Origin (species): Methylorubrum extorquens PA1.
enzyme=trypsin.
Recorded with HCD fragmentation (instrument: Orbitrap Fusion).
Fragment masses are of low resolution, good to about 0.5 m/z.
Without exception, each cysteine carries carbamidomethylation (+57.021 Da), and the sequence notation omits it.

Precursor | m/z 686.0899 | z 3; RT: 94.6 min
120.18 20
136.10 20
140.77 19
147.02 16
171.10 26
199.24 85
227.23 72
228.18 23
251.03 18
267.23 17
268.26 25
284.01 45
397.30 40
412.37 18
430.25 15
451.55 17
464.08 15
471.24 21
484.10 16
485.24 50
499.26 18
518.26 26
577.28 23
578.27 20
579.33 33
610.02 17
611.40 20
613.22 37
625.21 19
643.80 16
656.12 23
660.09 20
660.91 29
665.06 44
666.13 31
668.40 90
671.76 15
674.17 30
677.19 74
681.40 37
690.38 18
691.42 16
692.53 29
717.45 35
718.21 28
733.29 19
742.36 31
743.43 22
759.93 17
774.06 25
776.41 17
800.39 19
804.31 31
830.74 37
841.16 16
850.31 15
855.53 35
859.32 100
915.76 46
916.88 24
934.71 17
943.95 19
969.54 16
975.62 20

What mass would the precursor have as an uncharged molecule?
Applying (m/z − 1.00728) × 3 yields 2055.248 Da.

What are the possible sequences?
LLIGLLTGGHLLIEGAPGLAK
How sure: 0.99

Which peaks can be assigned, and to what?
- y(1), 147.02
- a(2), 199.24
- b(2), 227.23
- b(4), 397.30
- y(5), 485.24
- y(12)++, 610.02
- y(7), 613.22
- y(15)++, 717.45
- y(8), 742.36
- y(16)++, 774.06
- y(17)++, 830.74
- y(9), 855.53
- y(18)++, 859.32
- y(19)++, 915.76
- b(10), 975.62